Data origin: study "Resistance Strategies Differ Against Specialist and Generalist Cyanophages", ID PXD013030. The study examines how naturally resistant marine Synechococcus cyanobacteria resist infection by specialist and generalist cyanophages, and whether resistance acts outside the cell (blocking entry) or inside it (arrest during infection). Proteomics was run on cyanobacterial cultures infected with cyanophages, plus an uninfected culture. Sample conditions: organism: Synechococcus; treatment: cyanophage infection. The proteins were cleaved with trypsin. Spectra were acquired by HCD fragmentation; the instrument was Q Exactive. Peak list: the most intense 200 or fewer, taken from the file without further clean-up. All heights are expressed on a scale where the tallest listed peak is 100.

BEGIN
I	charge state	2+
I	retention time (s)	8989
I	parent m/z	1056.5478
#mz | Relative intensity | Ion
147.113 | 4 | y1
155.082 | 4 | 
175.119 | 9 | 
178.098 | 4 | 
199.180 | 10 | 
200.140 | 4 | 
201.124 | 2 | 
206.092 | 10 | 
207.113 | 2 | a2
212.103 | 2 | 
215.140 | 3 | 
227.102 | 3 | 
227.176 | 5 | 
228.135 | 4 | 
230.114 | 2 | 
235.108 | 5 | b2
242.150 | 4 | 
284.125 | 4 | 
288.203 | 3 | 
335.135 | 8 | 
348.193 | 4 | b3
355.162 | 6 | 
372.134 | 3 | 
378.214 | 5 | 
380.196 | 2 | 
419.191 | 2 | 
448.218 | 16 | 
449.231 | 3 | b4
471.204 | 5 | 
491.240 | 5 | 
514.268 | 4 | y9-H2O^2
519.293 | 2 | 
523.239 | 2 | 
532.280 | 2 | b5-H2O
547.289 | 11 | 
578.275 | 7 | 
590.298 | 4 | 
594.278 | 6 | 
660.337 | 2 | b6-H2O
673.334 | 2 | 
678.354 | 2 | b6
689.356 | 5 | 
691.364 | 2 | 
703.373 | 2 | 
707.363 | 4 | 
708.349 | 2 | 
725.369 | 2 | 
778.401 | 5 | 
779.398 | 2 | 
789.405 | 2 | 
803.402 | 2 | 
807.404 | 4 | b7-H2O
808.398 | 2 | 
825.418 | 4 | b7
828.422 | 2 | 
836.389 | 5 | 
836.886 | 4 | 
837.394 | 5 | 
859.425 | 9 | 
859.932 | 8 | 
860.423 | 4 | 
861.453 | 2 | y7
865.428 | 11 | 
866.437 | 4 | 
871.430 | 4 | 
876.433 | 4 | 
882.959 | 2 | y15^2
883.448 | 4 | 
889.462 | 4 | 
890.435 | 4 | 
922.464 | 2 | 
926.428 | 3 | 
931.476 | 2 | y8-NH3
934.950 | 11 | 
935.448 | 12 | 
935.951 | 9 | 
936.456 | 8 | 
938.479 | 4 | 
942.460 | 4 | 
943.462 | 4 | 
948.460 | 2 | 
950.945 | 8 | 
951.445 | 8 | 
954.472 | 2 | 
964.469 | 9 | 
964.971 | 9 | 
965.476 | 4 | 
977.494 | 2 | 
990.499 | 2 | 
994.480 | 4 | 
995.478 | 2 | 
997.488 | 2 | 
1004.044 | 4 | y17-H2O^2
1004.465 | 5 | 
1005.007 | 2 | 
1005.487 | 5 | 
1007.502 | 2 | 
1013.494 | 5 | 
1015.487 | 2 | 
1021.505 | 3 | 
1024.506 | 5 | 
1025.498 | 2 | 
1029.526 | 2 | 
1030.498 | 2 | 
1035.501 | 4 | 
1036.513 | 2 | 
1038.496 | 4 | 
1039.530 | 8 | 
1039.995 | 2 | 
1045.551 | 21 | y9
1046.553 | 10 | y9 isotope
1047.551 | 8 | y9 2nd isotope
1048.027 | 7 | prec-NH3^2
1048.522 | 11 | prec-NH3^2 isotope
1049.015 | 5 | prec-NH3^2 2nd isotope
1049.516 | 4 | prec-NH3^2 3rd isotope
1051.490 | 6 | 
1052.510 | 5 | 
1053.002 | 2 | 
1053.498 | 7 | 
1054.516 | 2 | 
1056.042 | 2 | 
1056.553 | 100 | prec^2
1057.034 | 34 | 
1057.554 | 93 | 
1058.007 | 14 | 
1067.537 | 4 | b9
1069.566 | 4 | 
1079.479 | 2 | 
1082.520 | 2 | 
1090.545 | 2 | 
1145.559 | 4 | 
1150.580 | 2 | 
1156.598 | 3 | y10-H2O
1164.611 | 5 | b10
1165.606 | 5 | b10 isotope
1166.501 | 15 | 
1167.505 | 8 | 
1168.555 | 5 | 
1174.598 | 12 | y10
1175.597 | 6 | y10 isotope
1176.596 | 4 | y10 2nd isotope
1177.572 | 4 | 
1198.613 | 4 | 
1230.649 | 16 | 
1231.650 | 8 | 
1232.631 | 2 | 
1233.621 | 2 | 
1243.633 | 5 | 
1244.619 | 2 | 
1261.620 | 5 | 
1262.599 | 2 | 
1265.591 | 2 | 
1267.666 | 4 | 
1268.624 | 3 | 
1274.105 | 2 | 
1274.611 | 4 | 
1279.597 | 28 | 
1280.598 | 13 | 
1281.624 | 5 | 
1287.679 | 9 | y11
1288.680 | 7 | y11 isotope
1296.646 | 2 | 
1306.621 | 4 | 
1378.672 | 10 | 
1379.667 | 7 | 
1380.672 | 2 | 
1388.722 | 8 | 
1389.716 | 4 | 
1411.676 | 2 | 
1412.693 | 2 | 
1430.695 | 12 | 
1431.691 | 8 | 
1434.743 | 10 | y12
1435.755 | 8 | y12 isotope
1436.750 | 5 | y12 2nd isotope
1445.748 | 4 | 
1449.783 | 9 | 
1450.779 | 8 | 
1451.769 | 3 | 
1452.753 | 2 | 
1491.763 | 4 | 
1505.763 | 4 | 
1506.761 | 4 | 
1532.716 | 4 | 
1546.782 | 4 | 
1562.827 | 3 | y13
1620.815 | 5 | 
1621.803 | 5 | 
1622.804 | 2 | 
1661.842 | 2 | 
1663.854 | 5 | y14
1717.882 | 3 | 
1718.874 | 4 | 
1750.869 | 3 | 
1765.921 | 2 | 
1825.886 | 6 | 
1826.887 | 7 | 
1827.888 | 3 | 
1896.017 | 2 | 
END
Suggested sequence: SFITTQFIEPSQESEIKK (0.99)
Mods: none; Formula: C95H150N22O32; Calculated mass: 2111.0787 Da; Precursor error: +1.1 ppm; Explained intensity: 25%; Backbone bonds with an ion: 11 of 17; Observed mass: 2111.081 Da; Residues whose order the peaks leave open: S1-F2, Q12-K17